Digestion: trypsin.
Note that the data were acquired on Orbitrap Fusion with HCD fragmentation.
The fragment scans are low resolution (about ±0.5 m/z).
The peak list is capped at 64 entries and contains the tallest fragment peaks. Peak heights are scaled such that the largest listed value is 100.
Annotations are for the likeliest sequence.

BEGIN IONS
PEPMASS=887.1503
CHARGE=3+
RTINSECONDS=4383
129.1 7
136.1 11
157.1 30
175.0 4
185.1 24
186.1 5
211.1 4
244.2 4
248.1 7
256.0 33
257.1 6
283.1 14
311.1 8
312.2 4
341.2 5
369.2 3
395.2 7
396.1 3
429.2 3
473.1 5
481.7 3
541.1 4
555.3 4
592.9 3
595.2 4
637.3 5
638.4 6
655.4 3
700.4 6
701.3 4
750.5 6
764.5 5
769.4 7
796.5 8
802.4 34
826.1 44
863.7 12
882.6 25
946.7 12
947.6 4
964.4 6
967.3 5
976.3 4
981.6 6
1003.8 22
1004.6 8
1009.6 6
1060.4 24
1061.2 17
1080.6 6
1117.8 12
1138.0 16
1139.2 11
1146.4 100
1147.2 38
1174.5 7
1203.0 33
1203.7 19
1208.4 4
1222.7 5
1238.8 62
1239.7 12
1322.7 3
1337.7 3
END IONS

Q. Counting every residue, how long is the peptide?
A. It has 24 residues.

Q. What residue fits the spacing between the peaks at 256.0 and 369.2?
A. With a residue mass of 113.1, leucine or isoleucine (L/I) matches the gap of 113.2.

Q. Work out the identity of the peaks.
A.
| m/z | ion |
|---|---|
| 157.1 | a2 or y1-H2O |
| 175.0 | y1 |
| 185.1 | b2 |
| 256.0 | b3 |
| 369.2 | b4 |
| 700.4 | y6 |
| 750.5 | b8-H2O |
| 802.4 | y21+++ |
| 826.1 | y22+++ |
| 863.7 | y23+++ |
| 882.6 | y15++ |
| 946.7 | y16++ |
| 1003.8 | y17++ |
| 1060.4 | y18++ |
| 1117.8 | y19++ |
| 1146.4 | y20++ |
| 1203.0 | y21++ |
| 1222.7 | y10 |

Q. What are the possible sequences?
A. ALALGDLNKAGQREVFFELNGQLR
Estimated confidence: very high

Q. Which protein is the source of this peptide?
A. Pyruvate carboxylase (LOC108715122, A0A1L8GCZ4), residues 1061 to 1084 (other genes whose proteins hold it: 1).

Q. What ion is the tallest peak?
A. The peak at m/z 1146.4 is the ion y20++, which here means the last 20 residues (GDLNKAGQREVFFELNGQLR), charge 2+.